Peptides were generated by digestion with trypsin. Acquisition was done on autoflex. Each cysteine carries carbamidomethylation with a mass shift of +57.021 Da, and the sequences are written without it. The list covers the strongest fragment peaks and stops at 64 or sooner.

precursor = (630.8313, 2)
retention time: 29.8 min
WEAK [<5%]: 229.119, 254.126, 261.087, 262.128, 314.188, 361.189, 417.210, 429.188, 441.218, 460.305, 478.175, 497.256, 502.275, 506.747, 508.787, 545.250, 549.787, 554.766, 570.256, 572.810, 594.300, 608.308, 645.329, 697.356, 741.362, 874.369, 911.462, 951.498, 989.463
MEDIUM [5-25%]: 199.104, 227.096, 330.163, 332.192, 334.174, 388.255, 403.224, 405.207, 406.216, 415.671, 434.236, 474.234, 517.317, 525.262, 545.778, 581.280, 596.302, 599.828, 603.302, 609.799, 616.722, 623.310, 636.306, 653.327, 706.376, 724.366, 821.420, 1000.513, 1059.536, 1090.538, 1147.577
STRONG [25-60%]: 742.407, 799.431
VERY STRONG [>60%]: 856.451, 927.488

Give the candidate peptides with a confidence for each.
LGYAGGPELAQGK
Confidence: almost certain

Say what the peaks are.
332.192 y3+, 334.174 b3+, 403.224 y4+, 405.207 b4+, 545.778 y11++, 596.302 internal-PELAQG, 742.407 y7+, 799.431 y8+, 856.451 y9+, 911.462 b10-H2O+, 927.488 y10+, 1090.538 y11+, 1147.577 y12+

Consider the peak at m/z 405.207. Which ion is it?
Peak m/z 405.207 -> b4+: the first 4 residues (LGYA), charge 1+.